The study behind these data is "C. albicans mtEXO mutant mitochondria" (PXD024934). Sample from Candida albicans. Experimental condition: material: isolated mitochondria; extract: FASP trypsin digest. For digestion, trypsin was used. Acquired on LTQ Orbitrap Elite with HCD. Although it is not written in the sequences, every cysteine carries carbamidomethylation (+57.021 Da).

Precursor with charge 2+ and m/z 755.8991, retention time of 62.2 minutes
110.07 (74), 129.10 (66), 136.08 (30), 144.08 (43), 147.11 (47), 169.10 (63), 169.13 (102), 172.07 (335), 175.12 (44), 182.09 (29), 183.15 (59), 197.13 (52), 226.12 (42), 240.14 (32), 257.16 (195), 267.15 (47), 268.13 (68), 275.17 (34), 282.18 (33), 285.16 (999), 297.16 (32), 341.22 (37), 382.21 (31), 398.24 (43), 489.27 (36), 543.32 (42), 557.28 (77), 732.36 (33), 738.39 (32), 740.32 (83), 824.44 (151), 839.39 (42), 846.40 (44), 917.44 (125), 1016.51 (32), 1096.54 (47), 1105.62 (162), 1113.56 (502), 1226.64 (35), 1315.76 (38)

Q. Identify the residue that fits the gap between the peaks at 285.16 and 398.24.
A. The interval measures 113.08 and matches leucine or isoleucine (L/I), residue mass 113.08.

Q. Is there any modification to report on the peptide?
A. None.

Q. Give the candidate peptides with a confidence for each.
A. NGLIPVANNEDVQK - 99%

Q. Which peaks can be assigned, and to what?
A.
129.10 y1-H2O
144.08 a2
147.11 y1
169.13 internal PV-CO
172.07 b2
197.13 internal PV
257.16 a3
267.15 b3-H2O
268.13 b3-NH3
275.17 y2
285.16 b3
382.21 internal PVAN
398.24 b4
489.27 y4
557.28 y10^2+
732.36 y6
846.40 y7
917.44 y8
1016.51 y9
1096.54 y10-NH3
1113.56 y10
1226.64 y11

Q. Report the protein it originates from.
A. Translocation protein SEC62 (SEC62, Q5AI21), residues 76 to 89.

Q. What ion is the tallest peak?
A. The peak at m/z 285.16 is assigned to b3, which represents the first 3 residues (NGL), charge 1+.

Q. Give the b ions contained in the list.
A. b2, b3 and b4.